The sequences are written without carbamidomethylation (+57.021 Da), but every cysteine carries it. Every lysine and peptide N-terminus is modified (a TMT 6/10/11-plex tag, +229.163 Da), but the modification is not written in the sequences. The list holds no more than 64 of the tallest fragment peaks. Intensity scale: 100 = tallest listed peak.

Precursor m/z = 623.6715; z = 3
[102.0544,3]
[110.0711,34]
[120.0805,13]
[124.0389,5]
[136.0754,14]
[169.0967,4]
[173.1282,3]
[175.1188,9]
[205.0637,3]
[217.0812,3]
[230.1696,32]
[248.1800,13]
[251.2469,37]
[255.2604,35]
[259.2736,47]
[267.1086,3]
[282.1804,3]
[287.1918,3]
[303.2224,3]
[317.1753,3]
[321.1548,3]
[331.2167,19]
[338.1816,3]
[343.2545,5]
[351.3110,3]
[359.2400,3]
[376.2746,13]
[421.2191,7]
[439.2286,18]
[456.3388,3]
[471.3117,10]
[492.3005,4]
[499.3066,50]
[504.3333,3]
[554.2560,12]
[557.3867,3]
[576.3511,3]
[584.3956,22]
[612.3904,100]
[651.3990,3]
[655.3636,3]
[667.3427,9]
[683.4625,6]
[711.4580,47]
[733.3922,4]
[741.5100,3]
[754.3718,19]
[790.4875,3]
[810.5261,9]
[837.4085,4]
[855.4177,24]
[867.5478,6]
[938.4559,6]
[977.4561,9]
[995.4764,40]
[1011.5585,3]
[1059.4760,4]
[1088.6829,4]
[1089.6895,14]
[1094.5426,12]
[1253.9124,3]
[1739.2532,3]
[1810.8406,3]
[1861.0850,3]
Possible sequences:
* TPALVVGM(ox)TSLDTYR (confidence 0.99)
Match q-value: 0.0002 | Order not shown by the fragments: P2-A3
Marked peaks: Imm-Y at 136.0754 | int PA at 169.0967 | y1 at 175.1188 | int GM(ox) at 205.0637 | int DT at 217.0812 | whole tag at 230.1696 | int PAL at 282.1804 | a1 at 303.2224 | y2-NH3 at 321.1548 | b1 at 331.2167 | y2 at 338.1816 | y3-H2O at 421.2191 | y3 at 439.2286 | a3 at 471.3117 | b3 at 499.3066 | y4 at 554.2560 | a4 at 584.3956 | b4 at 612.3904 | y5 at 667.3427 | a5 at 683.4625 | b5 at 711.4580 | y6 at 754.3718 | b6 at 810.5261 | y7-H2O at 837.4085 | y7 at 855.4177 | b7 at 867.5478 | y8-CH4SO at 938.4559 | y9-CH4SO at 995.4764 | y9 at 1059.4760 | y10-CH4SO at 1094.5426

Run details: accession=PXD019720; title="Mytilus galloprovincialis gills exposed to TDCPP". Sampled organism(s): Mytilus galloprovincialis. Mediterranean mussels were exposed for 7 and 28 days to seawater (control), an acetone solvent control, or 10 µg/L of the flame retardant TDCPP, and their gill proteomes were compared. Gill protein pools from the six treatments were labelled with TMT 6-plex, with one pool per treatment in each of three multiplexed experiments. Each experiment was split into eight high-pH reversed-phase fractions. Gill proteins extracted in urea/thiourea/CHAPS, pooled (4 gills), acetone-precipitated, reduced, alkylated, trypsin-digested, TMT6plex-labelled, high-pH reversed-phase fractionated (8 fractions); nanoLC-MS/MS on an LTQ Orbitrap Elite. Proteolysis was carried out with trypsin. Mass spectrometer used: LTQ Orbitrap Elite.